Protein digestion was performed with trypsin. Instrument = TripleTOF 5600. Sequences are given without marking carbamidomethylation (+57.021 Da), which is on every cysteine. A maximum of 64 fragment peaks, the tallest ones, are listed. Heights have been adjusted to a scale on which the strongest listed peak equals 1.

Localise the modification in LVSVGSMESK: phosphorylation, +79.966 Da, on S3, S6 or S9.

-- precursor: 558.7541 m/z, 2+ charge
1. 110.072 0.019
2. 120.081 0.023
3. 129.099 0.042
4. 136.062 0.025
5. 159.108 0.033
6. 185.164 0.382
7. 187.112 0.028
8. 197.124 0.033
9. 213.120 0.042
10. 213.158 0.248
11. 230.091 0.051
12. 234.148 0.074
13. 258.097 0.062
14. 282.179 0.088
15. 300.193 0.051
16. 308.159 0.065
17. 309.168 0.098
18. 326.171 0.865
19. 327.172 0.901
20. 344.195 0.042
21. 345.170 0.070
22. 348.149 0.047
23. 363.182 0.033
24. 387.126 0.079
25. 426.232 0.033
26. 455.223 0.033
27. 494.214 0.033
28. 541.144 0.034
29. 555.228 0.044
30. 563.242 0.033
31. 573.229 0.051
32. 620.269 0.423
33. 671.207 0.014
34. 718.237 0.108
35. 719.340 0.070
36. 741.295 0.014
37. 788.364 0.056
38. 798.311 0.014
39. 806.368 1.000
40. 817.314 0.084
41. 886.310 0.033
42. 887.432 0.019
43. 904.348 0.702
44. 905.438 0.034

The residue carrying it is S6: LVSVGS[Phospho]MESK. What is seen for b3 at 300.193, y6 at 718.237 and y7 at 817.314 fits S6 and does not fit S3. The evidence from y2 at 234.148 and y3 at 363.182 fits S6 and not S9.

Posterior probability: 90%
Other candidates: LVSVGSMES[Phospho]K 5%
Peak labels (first sequence): 185.16 [a2], 213.16 [b2], 234.15 [y2], 282.18 [b3-H2O], 300.19 [b3], 345.17 [y3-H2O], 363.18 [y3], 563.24 [y5-H3PO4], 620.27 [y6-H3PO4], 718.24 [y6], 719.34 [y7-H3PO4], 806.37 [y8-H3PO4], 817.31 [y7], 904.35 [y8], 905.44 [y9-H3PO4]